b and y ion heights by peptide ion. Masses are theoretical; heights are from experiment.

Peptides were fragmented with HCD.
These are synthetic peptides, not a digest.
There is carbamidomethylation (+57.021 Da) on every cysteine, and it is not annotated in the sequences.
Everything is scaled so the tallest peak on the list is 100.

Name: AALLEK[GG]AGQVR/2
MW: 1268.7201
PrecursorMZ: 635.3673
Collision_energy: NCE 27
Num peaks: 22
143.081 6 b2
175.119 17 y1
256.166 58 b3
274.187 15 y2
369.250 15 b4
386.725 9 y6^2+
402.246 5 y3
451.246 13 y7^2+
459.267 48 y4
498.292 14 b5
507.788 59 y8^2+
530.305 55 y5
564.330 52 y9^2+
599.849 7 y10^2+
740.430 21 b6
772.442 68 y6
811.467 13 b7
901.485 100 y7
996.547 9 b9
1014.569 60 y8
1095.616 6 b10
1127.653 9 y9

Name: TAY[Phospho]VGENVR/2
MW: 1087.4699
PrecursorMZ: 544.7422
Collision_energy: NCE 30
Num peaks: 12
173.092 38 b2
175.119 8 y1
274.187 3 y2
388.230 10 y3
416.122 50 b3
494.218 14 y8^2+
515.190 6 b4
517.273 8 y4
574.294 90 y5
673.363 75 y6
916.392 100 y7
987.430 10 y8

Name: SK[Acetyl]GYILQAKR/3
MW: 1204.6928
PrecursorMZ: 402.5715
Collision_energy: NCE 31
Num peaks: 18
175.119 27 y1
251.658 2 y4^2+
258.145 20 b2
303.214 9 y2
308.200 16 y5^2+
315.166 17 b3
364.742 16 y6^2+
374.251 40 y3
446.274 5 y7^2+
474.785 23 y8^2+
478.230 12 b4
502.310 77 y4
559.838 3 y9^2+
591.314 5 b5
615.394 100 y5
728.478 38 y6
891.541 3 y7
948.562 4 y8

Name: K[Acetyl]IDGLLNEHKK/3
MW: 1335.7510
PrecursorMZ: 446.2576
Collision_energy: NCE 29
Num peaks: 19
147.113 73 y1
206.637 4 y3^2+
275.208 9 y2
284.197 21 b2
328.180 16 y5^2+
384.722 6 y6^2+
399.224 12 b3
412.267 14 y3
441.264 5 y7^2+
456.245 31 b4
469.775 30 y8^2+
527.288 100 y9^2+
569.329 22 b5
583.830 31 y10^2+
655.352 63 y5
768.436 26 y6
925.499 4 b8
938.542 4 y8
1053.569 4 y9

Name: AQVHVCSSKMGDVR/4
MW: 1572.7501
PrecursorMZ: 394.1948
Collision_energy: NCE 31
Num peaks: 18
175.119 17 y1
200.103 6 b2
274.187 100 y2
348.168 16 b6^2+
353.189 3 y6^2+
389.214 3 y3
425.869 9 y11^3+
440.221 2 y8^2+
446.236 27 y4
458.892 3 y12^3+
520.237 11 y9^2+
569.771 8 y10^2+
577.276 35 y5
638.300 6 y11^2+
705.371 5 y6
792.403 4 y7
879.435 7 y8
1039.466 5 y9

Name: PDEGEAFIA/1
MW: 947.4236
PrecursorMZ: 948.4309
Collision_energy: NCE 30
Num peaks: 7
213.087 29 b2
342.130 62 b3
399.151 27 b4
528.194 73 b5
599.231 100 b6
746.299 90 b7
859.383 10 b8

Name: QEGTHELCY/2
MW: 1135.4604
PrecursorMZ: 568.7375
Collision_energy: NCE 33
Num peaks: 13
182.081 68 y1
258.108 9 b2
341.643 5 b6^2+
342.112 100 y2
455.196 35 y3
478.201 8 b8^2+
553.237 6 b5
682.279 18 b6
721.297 6 y5
795.363 27 b7
879.367 15 y7
955.394 8 b8
1008.409 5 y8